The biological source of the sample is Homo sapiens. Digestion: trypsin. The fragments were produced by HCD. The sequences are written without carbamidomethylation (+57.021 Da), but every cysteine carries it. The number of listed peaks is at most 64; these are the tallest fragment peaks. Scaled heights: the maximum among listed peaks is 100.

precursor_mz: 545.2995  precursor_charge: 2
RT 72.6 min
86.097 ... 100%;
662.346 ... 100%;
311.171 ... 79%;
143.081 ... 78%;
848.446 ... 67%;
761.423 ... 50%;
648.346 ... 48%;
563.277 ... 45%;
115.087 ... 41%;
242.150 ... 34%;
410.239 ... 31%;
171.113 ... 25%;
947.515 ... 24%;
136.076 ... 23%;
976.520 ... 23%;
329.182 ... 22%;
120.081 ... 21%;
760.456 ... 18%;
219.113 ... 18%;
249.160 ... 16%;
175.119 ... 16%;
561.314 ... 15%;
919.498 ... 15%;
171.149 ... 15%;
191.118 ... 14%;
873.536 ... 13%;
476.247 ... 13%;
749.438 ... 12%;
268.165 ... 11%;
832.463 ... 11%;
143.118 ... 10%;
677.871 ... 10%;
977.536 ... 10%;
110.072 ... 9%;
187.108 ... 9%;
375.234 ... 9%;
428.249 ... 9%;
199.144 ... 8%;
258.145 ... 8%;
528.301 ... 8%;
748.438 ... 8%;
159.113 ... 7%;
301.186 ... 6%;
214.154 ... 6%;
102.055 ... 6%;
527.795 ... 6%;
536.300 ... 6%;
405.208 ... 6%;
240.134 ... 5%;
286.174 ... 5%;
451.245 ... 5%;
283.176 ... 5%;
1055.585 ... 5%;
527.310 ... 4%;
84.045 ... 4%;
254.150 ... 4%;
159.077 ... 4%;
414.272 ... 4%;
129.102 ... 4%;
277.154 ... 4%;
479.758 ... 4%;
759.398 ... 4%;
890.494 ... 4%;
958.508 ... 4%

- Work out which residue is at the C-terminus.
  R (arginine).

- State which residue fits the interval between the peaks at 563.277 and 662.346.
  A residue mass of 99.068, that of valine (V), matches the observed gap of 99.069.

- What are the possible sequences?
    [+43.0058]-VVSVVSATER: very high

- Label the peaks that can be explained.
  84.045: imm(E-H2O); 102.055: imm(E); 115.087: a1; 143.081: b1; 159.077: internal-SA; 159.113: internal-VS-CO; 171.149: internal-VV-CO; 175.119: y1; 187.108: internal-VS; 199.144: internal-VV; 214.154: a2; 240.134: internal-VSA-H2O; 242.150: b2; 258.145: internal-VSA; 268.165: internal-VSV-H2O; 286.174: internal-VSV; 301.186: a3; 311.171: b3-H2O; 329.182: b3; 405.208: y3; 410.239: b4-H2O; 428.249: b4; 476.247: y4; 563.277: y5; 662.346: y6; 848.446: y8; 947.515: y9

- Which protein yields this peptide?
  AT-rich interactive domain-containing protein 4A (ARID4A, P29374), residues 178 to 187.

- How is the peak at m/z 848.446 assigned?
  m/z 848.446 is y8: the last 8 residues (SVVSATER), charge 1+.

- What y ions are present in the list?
  y1, y3, y4, y5, y6, y8 and y9.

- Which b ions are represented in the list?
  b1, b2, b3 and b4.